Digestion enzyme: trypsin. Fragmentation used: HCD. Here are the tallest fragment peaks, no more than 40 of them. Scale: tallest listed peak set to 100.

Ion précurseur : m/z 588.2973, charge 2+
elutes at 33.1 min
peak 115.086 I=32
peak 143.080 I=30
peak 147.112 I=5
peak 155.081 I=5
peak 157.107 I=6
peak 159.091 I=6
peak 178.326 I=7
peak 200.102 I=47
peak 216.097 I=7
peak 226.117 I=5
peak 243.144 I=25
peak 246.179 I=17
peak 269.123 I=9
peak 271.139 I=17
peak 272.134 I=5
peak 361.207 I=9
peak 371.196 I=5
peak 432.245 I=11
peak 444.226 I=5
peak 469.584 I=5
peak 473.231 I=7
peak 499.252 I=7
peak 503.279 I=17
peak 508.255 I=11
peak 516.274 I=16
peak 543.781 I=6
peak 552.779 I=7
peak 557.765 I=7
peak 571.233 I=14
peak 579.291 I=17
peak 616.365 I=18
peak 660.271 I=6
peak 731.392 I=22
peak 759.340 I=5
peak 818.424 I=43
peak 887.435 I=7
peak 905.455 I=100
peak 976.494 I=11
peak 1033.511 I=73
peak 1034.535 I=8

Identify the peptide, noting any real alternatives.
#1 AAGASSDLAADVK	confident

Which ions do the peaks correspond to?
a2 = 115.086; b2 = 143.080; y1 = 147.112; b3 = 200.102; internal GAS = 216.097; a4 = 243.144; y2 = 246.179; b4 = 271.139; y3 = 361.207; y4 = 432.245; y9-H2O 2+ = 444.226; y5 = 503.279; y11-H2O 2+ = 508.255; y12 2+ = 552.779; prec-H2O 2+ = 579.291; y6 = 616.365; y7 = 731.392; y8 = 818.424; y9 = 905.455; y10 = 976.494; y11 = 1033.511